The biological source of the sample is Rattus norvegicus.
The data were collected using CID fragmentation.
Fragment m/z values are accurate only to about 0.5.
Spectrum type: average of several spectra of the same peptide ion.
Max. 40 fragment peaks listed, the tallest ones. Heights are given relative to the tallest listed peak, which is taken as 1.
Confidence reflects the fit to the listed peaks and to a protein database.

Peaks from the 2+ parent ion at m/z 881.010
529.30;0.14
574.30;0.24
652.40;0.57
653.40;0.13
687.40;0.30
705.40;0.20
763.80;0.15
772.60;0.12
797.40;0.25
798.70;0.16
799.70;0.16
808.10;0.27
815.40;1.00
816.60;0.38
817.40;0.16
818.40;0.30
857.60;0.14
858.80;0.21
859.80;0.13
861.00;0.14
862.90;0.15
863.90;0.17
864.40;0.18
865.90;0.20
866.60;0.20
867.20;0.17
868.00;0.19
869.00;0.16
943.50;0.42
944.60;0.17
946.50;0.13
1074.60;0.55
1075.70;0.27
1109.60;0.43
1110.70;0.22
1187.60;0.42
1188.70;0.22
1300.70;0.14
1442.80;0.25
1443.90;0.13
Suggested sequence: YALLLLMKYPHVTAK
Match confidence: confident, 99%
Modified residues: none | Monoisotopic mass: 1760.0059 Da | Intensity explained: 70% | Protein match: Cytochrome P450 2C7 (Cyp2c7, P05179) | Location: 308-322
Annotation: y6+ 652.40 | y7+ +Y 815.40 | y8+ +K 943.50 | y9+ +M 1074.60 | y10+ +L 1187.60 | y11+ +L 1300.70 | b5+ 574.30 | b6+ +L 687.40 | b7+ +M 818.40 | b8+ +K 946.50 | b9+ +Y 1109.60 | b12+ +PHV 1442.80 | b13++ +T 772.60 | b14++ +A 808.10 | y7-H2O+ 797.40 | y6+ M+1 653.40 | y7+ M+1 816.60 | y8+ M+1 944.60 | y9+ M+1 1075.70 | b9+ M+1 1110.70 | y10+ M+1 1188.70 | b12+ M+1 1443.90